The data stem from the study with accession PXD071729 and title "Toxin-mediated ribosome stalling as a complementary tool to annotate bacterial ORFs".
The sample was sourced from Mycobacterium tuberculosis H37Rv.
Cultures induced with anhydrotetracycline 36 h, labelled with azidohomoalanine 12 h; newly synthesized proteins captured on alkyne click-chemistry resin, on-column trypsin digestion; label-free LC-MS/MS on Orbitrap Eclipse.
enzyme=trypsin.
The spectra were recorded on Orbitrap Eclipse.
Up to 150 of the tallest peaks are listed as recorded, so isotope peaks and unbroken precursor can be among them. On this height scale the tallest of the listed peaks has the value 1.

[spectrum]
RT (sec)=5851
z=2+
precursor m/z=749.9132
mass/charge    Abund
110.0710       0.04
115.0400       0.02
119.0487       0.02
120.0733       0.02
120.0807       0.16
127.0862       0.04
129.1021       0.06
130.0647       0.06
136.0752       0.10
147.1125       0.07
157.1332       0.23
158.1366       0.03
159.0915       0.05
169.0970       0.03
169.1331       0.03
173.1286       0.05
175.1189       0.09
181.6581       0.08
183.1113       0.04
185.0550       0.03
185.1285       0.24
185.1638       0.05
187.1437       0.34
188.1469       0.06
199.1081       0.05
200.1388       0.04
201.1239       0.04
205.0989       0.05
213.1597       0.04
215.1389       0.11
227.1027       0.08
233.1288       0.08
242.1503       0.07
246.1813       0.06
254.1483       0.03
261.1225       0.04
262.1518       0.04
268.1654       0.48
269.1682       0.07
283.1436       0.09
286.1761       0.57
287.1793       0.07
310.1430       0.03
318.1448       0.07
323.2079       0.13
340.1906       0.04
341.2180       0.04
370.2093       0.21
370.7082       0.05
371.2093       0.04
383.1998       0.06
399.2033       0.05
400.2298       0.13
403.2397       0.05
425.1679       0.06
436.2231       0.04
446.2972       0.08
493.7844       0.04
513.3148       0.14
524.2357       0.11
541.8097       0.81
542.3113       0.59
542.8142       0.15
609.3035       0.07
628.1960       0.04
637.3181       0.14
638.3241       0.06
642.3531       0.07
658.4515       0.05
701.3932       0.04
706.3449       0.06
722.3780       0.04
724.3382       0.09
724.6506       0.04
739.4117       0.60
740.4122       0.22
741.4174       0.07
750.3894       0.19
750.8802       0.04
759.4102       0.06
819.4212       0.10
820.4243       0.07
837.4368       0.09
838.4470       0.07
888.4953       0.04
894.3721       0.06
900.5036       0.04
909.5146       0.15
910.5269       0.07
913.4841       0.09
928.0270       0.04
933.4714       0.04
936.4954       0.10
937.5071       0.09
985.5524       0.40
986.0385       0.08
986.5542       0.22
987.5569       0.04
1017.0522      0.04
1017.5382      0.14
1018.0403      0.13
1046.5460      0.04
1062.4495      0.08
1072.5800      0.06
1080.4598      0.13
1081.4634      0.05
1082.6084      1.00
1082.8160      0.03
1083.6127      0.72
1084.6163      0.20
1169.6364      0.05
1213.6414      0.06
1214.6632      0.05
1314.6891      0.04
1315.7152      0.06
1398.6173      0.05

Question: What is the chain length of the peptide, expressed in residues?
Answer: 14 residues in total.

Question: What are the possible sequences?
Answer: ALTMPPDDVISIVK, very high, 99%

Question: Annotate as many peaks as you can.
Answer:
- y10, 1082.61
- y10(2+), 541.81
- y10+i, 1083.61
- y10(2+)+i, 542.31
- b3, 286.18
- b3-H2O, 268.17
- y9, 985.55
- int. LT-CO, 187.14
- b2, 185.13
- a2, 157.13
- y9+i, 986.55
- y10+2i, 1084.62
- y10(2+)+2i, 542.81
- int. PPDDVI, 637.32
- int. PPDDV, 524.24
- int. LT, 215.14
- y4, 446.30
- b3-H2O+i, 269.17
- b3+i, 287.18
- y1, 147.11
- int. PPDDVI+i, 638.32
- int. PPDD, 425.17
- y1-H2O, 129.10
- y2, 246.18
- y11, 1213.64
- int. LT-CO+i, 188.15
- int. IS-CO, 173.13
- b4-H2O, 399.20
- y6, 658.45
- int. VI-CO, 185.16
- y12, 1314.69
- y9+2i, 987.56
- y8, 888.50
- int. VI, 213.16
- int. IS, 201.12
- int. IS-H2O, 183.11
- a2+i, 158.14

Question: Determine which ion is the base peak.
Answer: The identity of the m/z 1082.6084 peak is y10: the last 10 residues (PPDDVISIVK), charge 1+.

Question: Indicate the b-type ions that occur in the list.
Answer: b2 and b3.

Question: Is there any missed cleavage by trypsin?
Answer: No missed sites.